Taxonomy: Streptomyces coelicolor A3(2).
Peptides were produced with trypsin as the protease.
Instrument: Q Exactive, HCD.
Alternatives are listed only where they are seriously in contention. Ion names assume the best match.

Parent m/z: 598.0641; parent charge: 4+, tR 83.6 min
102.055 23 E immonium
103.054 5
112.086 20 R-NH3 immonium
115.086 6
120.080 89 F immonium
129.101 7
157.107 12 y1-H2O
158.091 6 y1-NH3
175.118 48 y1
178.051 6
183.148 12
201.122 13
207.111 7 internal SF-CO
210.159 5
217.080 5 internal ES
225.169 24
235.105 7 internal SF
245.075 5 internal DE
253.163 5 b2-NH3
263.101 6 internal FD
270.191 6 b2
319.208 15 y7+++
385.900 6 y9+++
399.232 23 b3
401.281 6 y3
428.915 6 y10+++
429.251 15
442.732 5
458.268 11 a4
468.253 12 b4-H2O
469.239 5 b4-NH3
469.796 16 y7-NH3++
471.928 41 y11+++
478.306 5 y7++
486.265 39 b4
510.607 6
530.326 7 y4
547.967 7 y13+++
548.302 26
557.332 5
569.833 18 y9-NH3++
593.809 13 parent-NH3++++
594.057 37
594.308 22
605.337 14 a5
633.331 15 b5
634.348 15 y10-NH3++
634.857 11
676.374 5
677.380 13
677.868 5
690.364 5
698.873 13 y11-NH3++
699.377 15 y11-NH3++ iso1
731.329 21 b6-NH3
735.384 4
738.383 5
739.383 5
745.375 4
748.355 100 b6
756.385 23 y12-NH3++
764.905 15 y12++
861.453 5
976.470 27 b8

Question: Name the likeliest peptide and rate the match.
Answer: RLESFDLDEEAERLREIIR - 0.99